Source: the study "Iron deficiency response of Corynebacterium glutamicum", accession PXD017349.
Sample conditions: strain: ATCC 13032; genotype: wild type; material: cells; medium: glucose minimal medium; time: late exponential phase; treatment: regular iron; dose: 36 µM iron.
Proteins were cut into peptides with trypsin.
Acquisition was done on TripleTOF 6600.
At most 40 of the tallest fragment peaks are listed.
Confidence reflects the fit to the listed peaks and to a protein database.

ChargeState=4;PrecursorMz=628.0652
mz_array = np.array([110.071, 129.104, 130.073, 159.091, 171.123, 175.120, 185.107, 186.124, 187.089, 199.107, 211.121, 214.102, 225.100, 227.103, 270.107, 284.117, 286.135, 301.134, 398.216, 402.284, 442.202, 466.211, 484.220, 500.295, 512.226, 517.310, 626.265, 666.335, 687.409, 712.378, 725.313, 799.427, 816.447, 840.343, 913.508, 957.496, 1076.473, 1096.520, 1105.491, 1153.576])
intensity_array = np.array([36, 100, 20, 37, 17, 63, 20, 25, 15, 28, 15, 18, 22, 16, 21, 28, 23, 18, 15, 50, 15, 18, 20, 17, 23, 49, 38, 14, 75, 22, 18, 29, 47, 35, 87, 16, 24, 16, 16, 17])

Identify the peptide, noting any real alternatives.
ASESHNVDAGKVWNTPEGIDVKR, probability 0.99

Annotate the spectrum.
913.508 y8; 687.409 y6; 175.120 y1; 402.284 y3; 517.310 y4; 816.447 y7; 626.265 b6; 159.091 W immonium; 110.071 H immonium; 840.343 b8; 799.427 y7-17; 199.107 int(TP); 186.124 int(GK); 225.100 int(SH); 712.378 y19(3+); 270.107 b3-18; 725.313 b7; 227.103 int(PE); 1096.520 b11

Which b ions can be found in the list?
b6, b7, b8 and b11.

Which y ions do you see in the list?
y1, y3, y4, y6, y7, y8 and y19.